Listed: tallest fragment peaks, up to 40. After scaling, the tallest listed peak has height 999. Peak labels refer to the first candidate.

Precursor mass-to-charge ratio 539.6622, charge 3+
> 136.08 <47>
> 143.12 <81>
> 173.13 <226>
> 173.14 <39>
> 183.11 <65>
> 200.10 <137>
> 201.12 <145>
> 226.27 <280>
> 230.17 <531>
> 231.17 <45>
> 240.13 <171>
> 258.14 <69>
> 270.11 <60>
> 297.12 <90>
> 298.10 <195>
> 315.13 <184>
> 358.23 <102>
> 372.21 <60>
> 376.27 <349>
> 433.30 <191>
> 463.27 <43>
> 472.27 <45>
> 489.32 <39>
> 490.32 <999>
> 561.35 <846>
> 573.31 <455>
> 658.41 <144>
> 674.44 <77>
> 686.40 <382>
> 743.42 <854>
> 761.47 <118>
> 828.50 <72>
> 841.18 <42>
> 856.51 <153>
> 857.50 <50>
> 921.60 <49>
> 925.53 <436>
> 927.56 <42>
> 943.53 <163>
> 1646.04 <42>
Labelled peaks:
y1 +K(tmt)	376.27
y2 +G	433.30
y3 +G	490.32
y4 +A	561.35
y5 +I	674.44
y6 +S	761.47
b1 +(tmt)-Q	358.23
b4 +TGG	573.31
b5 +L	686.40
b6 +G	743.42
b7 +I	856.51
b8 +S	943.53
b8-18	925.53
a5	658.41
int IS-28	173.13
int IS-18	183.11
int IS	201.12
int GIS-18	240.13
int GIS	258.14
tag ion	230.17
Call: (tmt)-QTGGLGISIAGGK(tmt)
Confidence: 99%
Also possible: -
Chemical formula: C65[13C]8H127N17[15N]2O21 | Calculated mass: 1615.9663 Da | Precursor mass error: -0.9 ppm | Matched intensity: 80% | Bonds covered: 10 of 12 | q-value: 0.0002 | Protein match: Protein scribble homolog (SCRIB, Q14160) | Protein's organism: Homo sapiens

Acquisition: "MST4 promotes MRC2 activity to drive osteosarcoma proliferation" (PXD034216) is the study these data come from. The sample was prepared from Homo sapiens. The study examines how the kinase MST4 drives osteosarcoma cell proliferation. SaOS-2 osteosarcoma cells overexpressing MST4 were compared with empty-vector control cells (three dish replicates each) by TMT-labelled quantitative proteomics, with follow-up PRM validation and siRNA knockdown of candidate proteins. Sample details: strain: SaOS-2; material: osteosarcoma cells; tmt mix: MST4 overexpression and empty vector control, three replicates each. Proteins were digested with trypsin. For these measurements the instrument was Orbitrap Fusion and fragmentation was done by HCD.